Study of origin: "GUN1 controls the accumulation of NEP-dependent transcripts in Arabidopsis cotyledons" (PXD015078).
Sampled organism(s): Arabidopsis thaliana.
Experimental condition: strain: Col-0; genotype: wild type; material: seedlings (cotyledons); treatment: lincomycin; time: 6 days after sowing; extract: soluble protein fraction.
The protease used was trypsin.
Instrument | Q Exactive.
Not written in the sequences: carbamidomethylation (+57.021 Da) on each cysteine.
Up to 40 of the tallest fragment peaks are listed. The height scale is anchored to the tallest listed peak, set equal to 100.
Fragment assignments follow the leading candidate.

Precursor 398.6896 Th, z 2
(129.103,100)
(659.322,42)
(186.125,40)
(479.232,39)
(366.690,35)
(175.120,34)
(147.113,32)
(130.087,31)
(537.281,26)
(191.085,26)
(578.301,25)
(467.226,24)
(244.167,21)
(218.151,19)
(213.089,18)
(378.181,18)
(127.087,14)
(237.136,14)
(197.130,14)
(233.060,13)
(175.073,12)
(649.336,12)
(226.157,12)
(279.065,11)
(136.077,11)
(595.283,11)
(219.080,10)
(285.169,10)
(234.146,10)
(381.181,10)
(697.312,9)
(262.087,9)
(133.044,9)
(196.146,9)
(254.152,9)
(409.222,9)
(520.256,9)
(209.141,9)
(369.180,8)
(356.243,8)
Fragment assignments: 147.11 [y1] | 218.15 [y2] | 378.18 [y3] | 479.23 [y4] | 578.30 [y5] | 649.34 [y6] | 219.08 [b2] | 129.10 [y1-H2O] | 130.09 [y1-NH3] | 254.15 [b3-CH4SO] | 191.09 [a2] | 366.69 [prec-CH4SO 2+] | 133.04 [immonium C(cam)]
Assignment: M(ox)AVTCAK - 0.99
Chemical formula: C31H57N9O11S2
Monoisotopic mass: 795.3619 Da
Precursor error: +3.4 ppm
Matched intensity: 47%
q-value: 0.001
Observed mass: 795.365 Da
Order not shown by the fragments: none